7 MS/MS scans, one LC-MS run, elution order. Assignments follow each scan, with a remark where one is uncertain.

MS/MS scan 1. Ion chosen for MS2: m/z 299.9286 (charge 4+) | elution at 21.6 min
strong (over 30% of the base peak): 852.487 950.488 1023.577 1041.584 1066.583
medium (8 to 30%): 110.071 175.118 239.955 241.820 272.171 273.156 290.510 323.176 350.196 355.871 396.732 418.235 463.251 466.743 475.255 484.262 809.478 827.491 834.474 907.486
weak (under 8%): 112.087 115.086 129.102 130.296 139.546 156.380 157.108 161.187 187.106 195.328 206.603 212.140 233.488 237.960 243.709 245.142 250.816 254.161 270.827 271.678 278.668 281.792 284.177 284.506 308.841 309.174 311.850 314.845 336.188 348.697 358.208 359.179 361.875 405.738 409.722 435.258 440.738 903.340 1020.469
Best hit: none found
Neutral mass: 1195.685 Da

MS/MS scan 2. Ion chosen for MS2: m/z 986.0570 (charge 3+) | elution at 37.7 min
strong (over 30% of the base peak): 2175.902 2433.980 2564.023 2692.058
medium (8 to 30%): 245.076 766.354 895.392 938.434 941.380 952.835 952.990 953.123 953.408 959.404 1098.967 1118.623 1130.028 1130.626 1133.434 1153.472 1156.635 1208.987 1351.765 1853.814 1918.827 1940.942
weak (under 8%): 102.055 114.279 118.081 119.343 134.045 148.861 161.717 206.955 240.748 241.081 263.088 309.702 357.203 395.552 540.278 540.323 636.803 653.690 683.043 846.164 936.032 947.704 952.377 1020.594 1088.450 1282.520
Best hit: unidentified
Neutral mass: 2955.149 Da

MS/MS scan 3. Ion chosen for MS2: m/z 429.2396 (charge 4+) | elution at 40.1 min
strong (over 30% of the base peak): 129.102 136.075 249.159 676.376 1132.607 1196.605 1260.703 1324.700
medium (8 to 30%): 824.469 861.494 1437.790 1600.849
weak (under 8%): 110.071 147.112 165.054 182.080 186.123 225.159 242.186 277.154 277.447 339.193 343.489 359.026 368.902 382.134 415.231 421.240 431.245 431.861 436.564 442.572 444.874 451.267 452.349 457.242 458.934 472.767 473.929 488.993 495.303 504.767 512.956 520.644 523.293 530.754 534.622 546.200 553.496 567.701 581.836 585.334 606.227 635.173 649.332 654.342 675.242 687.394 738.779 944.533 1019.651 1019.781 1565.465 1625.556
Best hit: LYIKSTM[+15.9949]GKPQRLY
Probability correct: 0.98
PTMs: oxidation on M7; Formula: C78H128N20O21S; Neutral mass: 1712.929 Da; Order taken from the database: S5-T6, G8-K9, P10-Q11
Ion assignments:
| m/z | ion |
|---|---|
| 136.075 | immonium Y |
| 182.080 | y1 |
| 186.123 | int(GK) |
| 242.186 | int(IK) |
| 249.159 | a2 |
| 277.154 | b2 |
| 431.245 | y7^2 |
| 451.267 | y3 |
| 472.767 | y8-64^2 |
| 473.929 | b12^3 |
| 495.303 | int(PQRL) |
| 504.767 | y8^2 |
| 654.342 | y11-17^2 |
| 676.376 | y5 |
| 861.494 | y7 |
| 944.533 | y8-64 |
| 1132.607 | y10-64 |
| 1196.605 | y10 |
| 1260.703 | y11-64 |
| 1324.700 | y11 |
| 1437.790 | y12 |
| 1600.849 | y13 |

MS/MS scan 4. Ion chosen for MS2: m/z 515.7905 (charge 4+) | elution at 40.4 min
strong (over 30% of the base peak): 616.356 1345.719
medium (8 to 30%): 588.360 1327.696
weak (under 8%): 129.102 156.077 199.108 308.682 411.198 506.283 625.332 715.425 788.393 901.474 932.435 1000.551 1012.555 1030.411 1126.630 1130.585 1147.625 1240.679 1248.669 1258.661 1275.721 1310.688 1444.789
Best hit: unidentified
Neutral mass: 2059.133 Da

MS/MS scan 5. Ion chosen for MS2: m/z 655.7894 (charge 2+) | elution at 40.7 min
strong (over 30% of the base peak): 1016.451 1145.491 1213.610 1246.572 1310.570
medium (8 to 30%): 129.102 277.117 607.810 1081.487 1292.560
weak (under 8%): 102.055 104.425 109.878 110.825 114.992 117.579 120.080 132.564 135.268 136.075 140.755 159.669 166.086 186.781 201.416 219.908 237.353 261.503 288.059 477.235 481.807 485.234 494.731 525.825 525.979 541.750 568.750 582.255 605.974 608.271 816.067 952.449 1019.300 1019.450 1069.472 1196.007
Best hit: no peptide assigned
Neutral mass: 1309.564 Da

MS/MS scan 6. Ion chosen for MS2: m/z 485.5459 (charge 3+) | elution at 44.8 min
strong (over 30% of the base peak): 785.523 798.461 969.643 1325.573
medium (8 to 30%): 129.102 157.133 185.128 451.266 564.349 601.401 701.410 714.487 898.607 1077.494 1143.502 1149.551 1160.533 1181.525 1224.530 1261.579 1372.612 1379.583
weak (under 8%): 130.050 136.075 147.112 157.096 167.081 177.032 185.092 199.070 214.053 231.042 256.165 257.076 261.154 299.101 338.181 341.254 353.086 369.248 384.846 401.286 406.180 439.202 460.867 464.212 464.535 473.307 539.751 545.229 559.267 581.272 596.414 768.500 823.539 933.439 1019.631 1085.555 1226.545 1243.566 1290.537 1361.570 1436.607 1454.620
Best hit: unidentified
Neutral mass: 1453.616 Da
Seems to contain ions of: ALAIKVLNK (2+, m/z 485.33): y1 147.112, b2 185.128, b3 256.165, y2 261.154, b4 369.248, y4 473.307, b6 596.414, y5 601.401, y6 714.487, y7 785.523, b8 823.539, y8 898.607

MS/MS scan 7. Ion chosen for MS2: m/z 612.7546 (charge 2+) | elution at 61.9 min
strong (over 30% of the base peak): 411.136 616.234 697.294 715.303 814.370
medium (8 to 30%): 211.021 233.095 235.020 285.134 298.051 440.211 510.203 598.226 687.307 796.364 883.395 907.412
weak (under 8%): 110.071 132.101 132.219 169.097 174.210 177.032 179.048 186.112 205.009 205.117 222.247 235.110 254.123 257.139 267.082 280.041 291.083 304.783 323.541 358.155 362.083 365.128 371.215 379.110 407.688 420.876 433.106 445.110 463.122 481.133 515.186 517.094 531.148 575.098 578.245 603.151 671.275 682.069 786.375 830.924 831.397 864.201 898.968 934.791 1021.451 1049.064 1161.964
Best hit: unknown
Neutral mass: 1223.495 Da

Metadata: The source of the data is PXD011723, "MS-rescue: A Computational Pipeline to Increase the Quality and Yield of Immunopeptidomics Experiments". Organism of origin: Homo sapiens. Immunopeptidomics of the Jurkat T-cell leukemia line, in which HLA class I peptides were isolated after cell lysis with different detergents at concentrations above or below their critical micelle concentration. The data serve to test a computational pipeline that refines peptide-spectrum assignment using the HLA allele binding specificities of the cell line. A protease was not used on the sample before the peptides were measured. The peptides were measured on Orbitrap Fusion Lumos.